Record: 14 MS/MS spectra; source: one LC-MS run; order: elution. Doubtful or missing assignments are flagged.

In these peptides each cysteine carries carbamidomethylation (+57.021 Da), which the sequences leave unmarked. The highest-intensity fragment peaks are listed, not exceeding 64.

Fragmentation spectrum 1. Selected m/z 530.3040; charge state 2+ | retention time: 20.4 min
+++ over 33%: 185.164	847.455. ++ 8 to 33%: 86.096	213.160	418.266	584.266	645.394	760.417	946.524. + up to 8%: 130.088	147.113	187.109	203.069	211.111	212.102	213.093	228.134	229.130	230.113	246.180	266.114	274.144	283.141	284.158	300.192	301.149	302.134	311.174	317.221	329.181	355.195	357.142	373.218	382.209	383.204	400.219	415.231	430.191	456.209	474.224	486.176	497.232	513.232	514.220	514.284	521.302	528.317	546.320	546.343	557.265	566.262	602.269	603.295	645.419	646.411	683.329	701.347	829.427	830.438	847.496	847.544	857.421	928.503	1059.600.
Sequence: unknown
Precursor neutral mass: 1058.593 Da

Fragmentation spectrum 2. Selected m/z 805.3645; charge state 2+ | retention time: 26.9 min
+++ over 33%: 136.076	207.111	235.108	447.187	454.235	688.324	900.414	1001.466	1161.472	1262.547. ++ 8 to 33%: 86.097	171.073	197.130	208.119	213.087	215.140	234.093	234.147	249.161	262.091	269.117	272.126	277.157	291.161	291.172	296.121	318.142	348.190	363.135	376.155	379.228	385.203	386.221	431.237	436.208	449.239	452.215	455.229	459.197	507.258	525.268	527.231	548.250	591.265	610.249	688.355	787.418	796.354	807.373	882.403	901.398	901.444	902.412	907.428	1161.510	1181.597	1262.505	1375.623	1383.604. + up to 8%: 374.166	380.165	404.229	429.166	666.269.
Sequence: AYLTCTPDYAYGSK
Posterior probability: 99%
Also possible: none in contention
Modifications: only the fixed ones
Elemental formula: C72H104N16O24S
Theoretical neutral mass: 1608.7130 Da
Organism: Schistosoma haematobium
Precursor neutral mass: 1608.714 Da
Explained peaks:
86.097	imm. L/I
136.076	imm. Y
197.130	int(LT-H2O)
207.111	a2
213.087	int(PD)
215.140	int(LT)
234.147	y2
235.108	b2
249.161	int(YL-CO)
277.157	int(YL)
291.161	y3
348.190	b3
363.135	int(TCT)
431.237	b4-H2O
447.187	int(PDYA)
449.239	b4
454.235	y4
507.258	y5-H2O
525.268	y5
591.265	b5-H2O
610.249	int(PDYAY)
688.324	y6
796.354	precursor-H2O^2+
807.373	b7
882.403	y8-H2O
900.414	y8
1001.466	y9
1161.472	y10
1262.547	y11
1375.623	y12

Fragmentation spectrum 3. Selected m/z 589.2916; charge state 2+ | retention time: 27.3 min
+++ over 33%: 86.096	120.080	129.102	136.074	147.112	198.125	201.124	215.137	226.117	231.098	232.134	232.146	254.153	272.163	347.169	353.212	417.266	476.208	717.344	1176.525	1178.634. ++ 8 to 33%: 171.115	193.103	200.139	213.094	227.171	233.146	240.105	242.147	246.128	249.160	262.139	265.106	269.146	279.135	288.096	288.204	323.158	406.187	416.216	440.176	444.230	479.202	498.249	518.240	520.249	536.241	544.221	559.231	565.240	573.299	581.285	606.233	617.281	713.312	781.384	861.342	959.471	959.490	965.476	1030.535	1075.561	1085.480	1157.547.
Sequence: no confident match
Precursor neutral mass: 1176.569 Da

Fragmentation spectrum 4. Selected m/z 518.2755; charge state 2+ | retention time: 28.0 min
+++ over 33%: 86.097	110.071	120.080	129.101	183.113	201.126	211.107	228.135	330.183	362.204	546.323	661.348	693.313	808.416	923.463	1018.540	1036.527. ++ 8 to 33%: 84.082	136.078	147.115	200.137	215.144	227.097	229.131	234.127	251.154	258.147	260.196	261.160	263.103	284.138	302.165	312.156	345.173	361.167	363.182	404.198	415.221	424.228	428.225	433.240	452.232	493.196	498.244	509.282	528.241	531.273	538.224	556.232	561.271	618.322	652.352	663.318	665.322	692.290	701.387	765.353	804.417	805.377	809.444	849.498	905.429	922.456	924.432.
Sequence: LNFDLATNK
Posterior probability: 99%
Also possible: none in contention
Modifications: none
Elemental formula: C46H74N12O15
Theoretical neutral mass: 1034.5397 Da
Precursor neutral mass: 1034.536 Da
Explained peaks:
84.082	imm. K-NH3
86.097	imm. L/I
120.080	imm. F
129.101	y1-H2O
147.115	y1
200.137	a2
211.107	b2-NH3
228.135	b2
261.160	y2
345.173	y3-NH3
362.204	y3
433.240	y4
509.282	precursor-H2O^2+
546.323	y5
661.348	y6
808.416	y7
905.429	y8-NH3
922.456	y8

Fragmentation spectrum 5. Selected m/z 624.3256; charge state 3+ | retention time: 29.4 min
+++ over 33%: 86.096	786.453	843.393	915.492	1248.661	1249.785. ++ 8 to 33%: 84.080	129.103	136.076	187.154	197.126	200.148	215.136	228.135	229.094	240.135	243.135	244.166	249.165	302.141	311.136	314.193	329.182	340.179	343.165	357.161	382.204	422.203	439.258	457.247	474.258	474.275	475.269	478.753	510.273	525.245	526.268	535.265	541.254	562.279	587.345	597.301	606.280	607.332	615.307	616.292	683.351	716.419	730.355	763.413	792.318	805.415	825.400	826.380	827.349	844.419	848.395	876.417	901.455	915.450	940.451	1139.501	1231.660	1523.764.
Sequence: QLTNTGNNIEAQLNNVK
Posterior probability: 90%
Also possible: none in contention
Modifications: none
Elemental formula: C77H131N25O29
Theoretical neutral mass: 1869.9545 Da
Precursor neutral mass: 1869.955 Da
Explained peaks:
84.080	imm. K-NH3
86.096	imm. L/I
129.103	y1-H2O
329.182	int(LTN)
457.247	b4
474.275	y4
541.254	b5-NH3
587.345	y5
597.301	b6-H2O
615.307	b6
786.453	y7
825.400	b8-H2O
826.380	b8-NH3
843.393	b8
915.492	y8

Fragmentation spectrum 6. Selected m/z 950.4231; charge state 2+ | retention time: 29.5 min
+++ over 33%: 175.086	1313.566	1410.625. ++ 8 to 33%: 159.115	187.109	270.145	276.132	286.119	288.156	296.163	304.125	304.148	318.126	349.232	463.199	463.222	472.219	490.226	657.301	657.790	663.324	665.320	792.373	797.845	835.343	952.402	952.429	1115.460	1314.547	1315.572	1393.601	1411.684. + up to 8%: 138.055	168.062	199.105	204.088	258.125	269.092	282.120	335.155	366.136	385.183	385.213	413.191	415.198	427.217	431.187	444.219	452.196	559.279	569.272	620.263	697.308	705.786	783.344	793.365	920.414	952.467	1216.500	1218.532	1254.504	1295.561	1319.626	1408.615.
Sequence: no peptide assigned
Precursor neutral mass: 1898.832 Da

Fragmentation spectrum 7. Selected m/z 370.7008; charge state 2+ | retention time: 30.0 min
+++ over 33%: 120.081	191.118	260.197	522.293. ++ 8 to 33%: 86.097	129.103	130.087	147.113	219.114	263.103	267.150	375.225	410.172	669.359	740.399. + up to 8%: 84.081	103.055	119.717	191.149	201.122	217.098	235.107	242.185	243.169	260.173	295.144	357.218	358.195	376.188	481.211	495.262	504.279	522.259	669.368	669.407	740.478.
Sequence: none found
Precursor neutral mass: 739.387 Da

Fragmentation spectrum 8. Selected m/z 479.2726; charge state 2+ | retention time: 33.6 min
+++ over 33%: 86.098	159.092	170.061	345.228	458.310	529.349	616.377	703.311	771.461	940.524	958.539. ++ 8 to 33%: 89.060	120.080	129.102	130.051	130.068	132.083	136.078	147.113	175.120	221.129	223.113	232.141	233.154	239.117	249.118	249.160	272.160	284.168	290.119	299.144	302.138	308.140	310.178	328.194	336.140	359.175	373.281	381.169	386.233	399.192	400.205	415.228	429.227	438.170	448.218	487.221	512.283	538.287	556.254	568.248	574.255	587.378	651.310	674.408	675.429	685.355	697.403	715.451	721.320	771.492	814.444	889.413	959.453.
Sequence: WPSVDIIK
Posterior probability: 98%
Also possible: none in contention
Modifications: none
Elemental formula: C46H72N10O12
Theoretical neutral mass: 956.5331 Da
Organism: Schistosoma haematobium
Precursor neutral mass: 956.531 Da
Explained peaks:
86.098	imm. L/I
129.102	y1-H2O
147.113	y1
159.092	imm. W
373.281	y3
386.233	y7^2+
587.378	y5
674.408	y6
771.461	y7

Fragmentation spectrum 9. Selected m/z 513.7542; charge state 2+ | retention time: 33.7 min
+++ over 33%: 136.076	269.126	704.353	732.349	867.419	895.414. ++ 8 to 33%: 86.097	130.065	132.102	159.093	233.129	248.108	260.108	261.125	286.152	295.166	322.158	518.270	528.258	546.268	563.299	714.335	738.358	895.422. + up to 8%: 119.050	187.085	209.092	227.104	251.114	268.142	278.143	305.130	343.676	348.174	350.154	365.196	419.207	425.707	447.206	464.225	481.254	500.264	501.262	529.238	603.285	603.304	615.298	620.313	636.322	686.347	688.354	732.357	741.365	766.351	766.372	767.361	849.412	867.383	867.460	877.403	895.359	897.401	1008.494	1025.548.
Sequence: unassigned
Precursor neutral mass: 1025.494 Da

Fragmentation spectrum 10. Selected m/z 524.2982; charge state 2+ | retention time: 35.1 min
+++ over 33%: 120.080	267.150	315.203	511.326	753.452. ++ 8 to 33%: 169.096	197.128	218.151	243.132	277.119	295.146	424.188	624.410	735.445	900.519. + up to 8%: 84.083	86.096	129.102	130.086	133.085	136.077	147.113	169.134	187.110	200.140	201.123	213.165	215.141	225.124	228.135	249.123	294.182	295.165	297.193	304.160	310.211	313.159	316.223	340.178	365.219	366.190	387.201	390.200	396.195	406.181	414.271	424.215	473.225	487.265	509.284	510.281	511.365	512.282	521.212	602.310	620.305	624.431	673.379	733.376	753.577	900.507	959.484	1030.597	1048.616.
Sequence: FFEIPVPAK
Posterior probability: 99%
Also possible: none in contention
Modifications: none
Elemental formula: C53H78N10O12
Theoretical neutral mass: 1046.5801 Da
Precursor neutral mass: 1046.582 Da
Explained peaks:
86.096	imm. L/I
120.080	imm. F
129.102	y1-H2O
130.086	y1-NH3
147.113	y1
169.096	int(PA)
169.134	int(PV-CO)
197.128	int(PV)
200.140	y2-H2O
201.123	y2-NH3
218.151	y2
249.123	int(FE-CO)
267.150	a2
277.119	int(FE)
294.182	int(PVP)
295.146	b2
297.193	y3-H2O
310.211	int(IPV)
315.203	y3
365.219	int(PVPA)
396.195	a3
406.181	b3-H2O
414.271	y4
424.188	b3
511.326	y5
624.410	y6
735.445	y7-H2O
753.452	y7
900.519	y8

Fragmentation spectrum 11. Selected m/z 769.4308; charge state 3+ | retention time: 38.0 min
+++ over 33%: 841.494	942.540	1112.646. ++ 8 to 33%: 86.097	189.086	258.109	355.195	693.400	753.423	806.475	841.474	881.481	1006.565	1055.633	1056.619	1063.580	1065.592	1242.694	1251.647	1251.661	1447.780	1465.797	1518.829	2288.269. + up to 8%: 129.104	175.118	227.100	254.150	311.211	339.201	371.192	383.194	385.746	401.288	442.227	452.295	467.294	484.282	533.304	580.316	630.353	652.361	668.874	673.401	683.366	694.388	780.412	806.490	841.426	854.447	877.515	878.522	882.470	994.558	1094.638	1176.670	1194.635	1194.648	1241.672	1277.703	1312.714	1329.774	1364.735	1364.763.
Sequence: TSPEKPAGLLAEGLTAPNSALLR
Posterior probability: 99%
Also possible: none in contention
Modifications: none
Elemental formula: C101H172N28O33
Theoretical neutral mass: 2305.2642 Da
Precursor neutral mass: 2305.271 Da
Explained peaks:
86.097	imm. L/I
175.118	y1
189.086	b2
258.109	int(AEG)
339.201	int(PAGL)
355.195	int(PEK)
371.192	int(LAEG)
401.288	y3
442.227	int(SPEK)
533.304	b11^2+
673.401	y6
753.423	y7-NH3
841.494	y8
881.481	b9
942.540	y9
994.558	b10
1055.633	y10
1065.592	b11
1094.638	y11-H2O
1112.646	y11
1194.635	b12
1241.672	y12
1251.661	b13
1312.714	y13
1364.735	b14
1447.780	b15-H2O
1465.797	b15
1518.829	b16-H2O

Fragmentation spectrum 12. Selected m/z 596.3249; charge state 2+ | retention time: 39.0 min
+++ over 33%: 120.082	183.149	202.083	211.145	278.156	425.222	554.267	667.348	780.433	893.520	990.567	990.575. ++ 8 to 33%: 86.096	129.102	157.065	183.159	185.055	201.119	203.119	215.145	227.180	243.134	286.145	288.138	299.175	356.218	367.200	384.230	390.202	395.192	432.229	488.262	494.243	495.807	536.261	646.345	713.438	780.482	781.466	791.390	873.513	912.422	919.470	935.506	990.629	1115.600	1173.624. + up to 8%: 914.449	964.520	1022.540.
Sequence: SNPLIIEFMK
Posterior probability: 99%
Also possible: none in contention
Modifications: none
Elemental formula: C55H90N12O15S
Theoretical neutral mass: 1190.6369 Da
Precursor neutral mass: 1190.635 Da
Explained peaks:
86.096	imm. L/I
120.082	imm. F
129.102	y1-H2O
183.149	int(PL-CO)
185.055	b2-NH3
202.083	b2
211.145	int(PL)
243.134	int(IE)
278.156	y2
356.218	int(IIE)
390.202	int(IEF)
395.192	b4-NH3
425.222	y3
536.261	y4-H2O
554.267	y4
667.348	y5
780.433	y6
893.520	y7
990.567	y8

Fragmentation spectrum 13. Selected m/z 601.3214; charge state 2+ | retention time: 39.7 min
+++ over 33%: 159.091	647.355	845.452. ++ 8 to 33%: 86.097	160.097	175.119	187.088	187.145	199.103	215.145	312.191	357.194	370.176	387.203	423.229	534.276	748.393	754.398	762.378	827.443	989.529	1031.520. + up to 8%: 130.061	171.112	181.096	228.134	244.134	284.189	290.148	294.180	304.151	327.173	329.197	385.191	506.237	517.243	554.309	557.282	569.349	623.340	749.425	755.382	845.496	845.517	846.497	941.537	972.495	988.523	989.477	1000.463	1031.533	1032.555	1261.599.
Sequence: unknown
Precursor neutral mass: 1200.628 Da

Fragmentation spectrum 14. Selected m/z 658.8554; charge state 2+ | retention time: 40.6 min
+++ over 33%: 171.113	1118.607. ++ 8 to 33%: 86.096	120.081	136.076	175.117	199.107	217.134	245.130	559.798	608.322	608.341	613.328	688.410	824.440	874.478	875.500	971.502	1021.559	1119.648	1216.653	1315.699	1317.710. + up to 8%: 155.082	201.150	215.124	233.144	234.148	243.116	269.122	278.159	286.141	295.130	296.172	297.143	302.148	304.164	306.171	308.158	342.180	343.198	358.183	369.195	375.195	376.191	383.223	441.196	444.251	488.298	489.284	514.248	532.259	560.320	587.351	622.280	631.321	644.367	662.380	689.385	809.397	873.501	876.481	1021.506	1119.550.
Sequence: TPPFWTVLAER
Posterior probability: 99%
Also possible: none in contention
Modifications: none
Elemental formula: C63H93N15O16
Theoretical neutral mass: 1315.6925 Da
Precursor neutral mass: 1315.696 Da
Explained peaks:
86.096	imm. L/I
120.081	imm. F
171.113	a2
175.117	y1
199.107	b2
217.134	int(PF-CO)
245.130	int(PF)
304.164	y2
342.180	int(PPF)
375.195	y3
532.259	int(PFWT)
559.798	y9^2+
587.351	y5
608.322	y10^2+
631.321	int(PFWTV)
688.410	y6
874.478	y7
1021.559	y8
1118.607	y9

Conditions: Species sampled: Schistosoma haematobium. Sample details: run type: fraction series; strain: Egyptian strain; extract: OFFGEL fraction, trypsin digest; fraction: 10. Digestion of the proteins employed trypsin. Note that the instrument was TripleTOF 5600.